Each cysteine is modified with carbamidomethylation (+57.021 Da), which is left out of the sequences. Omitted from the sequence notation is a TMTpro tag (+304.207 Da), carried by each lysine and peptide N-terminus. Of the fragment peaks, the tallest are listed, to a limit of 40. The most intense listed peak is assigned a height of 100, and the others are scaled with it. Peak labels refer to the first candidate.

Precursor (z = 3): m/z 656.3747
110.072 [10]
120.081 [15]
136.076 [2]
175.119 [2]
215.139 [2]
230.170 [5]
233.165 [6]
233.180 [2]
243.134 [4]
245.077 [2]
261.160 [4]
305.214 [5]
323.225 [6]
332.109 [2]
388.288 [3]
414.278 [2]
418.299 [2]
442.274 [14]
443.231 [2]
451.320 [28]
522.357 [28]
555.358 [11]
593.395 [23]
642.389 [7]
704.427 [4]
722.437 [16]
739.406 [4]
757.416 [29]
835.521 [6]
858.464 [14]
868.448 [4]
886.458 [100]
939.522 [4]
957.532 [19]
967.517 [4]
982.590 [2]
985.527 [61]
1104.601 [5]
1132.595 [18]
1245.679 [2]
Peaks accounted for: 451.320 is y1+ +K; 522.357 is y2+ +A; 593.395 is y3+ +A; 722.437 is y4+ +E; 835.521 is y5+ +L; 982.590 is y6+ +F; 442.274 is b1+ +H; 555.358 is b2+ +I; 642.389 is b3+ +S; 757.416 is b4+ +D; 886.458 is b5+ +E; 985.527 is b6+ +V; 1132.595 is b7+ +F; 1245.679 is b8+ +L; 704.427 is y4-H2O+; 739.406 is b4-H2O+; 868.448 is b5-H2O+; 967.517 is b6-H2O+; 414.278 is a1+; 858.464 is a5+; 957.532 is a6+; 1104.601 is a7+; 215.139 is int(LE-CO); 233.165 is int(FL-CO); 243.134 is int(LE); 245.077 is int(DE); 261.160 is int(FL); 332.109 is int(SDE); 110.072 is Imm-H; 120.081 is Imm-F; 305.214 is cleaved tag
Interpretation: HISDEVFLEAAK
Estimated probability: 99%
Theoretical neutral mass: 1966.1021 Da; From protein: Malic enzyme (ME2, A0A9F5MRL0); Residues: 485-496; Precursor neutral mass: 1966.102 Da

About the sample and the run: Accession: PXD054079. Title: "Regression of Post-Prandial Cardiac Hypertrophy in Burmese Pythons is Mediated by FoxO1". The sample derives from Python bivittatus. Sample conditions: material: heart ventricle tissue; mixed: pooled feeding timepoints (TMT multiplex). Proteins were digested with trypsin. Instrument | Q Exactive HF-X. Peaks come from MaxQuant's processed lists, in which most multiply charged fragments are given as 1+.